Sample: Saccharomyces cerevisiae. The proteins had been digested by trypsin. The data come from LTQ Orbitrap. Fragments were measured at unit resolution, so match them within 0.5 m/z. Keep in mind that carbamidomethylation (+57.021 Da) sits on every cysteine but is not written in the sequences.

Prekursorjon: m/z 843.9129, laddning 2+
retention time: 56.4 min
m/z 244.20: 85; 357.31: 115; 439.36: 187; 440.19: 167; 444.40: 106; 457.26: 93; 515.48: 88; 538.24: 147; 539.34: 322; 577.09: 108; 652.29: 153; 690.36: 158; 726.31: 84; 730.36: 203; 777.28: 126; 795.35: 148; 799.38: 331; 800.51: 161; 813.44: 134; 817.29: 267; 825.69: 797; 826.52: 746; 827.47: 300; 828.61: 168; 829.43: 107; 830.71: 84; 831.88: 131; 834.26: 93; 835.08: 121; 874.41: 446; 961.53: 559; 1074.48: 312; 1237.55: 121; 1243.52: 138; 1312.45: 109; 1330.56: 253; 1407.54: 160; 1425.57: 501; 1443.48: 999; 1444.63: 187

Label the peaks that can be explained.
| m/z | ion |
|---|---|
| 244.20 | y2 +PK |
| 357.31 | y3 +L |
| 444.40 | y4 +S |
| 515.48 | y5 +A |
| 730.36 | y7 +SQ |
| 817.29 | y8 +S |
| 874.41 | y9 +G |
| 961.53 | y10 +S |
| 1074.48 | y11 +L |
| 538.24 | y11^2+ |
| 1237.55 | y12 +Y |
| 1425.57 | y14 +ST |
| 726.31 | b7 |
| 813.44 | b8 +S |
| 1243.52 | b13 |
| 1330.56 | b14 +S |
| 1443.48 | b15 +L |
| 795.35 | b8-H2O |
| 1312.45 | b14-H2O |
| 835.08 | parent-H2O^2+ |
| 1444.63 | b15 iso1 |

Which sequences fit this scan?
SSSSTYLSGSSQASLPK
Certainty: secure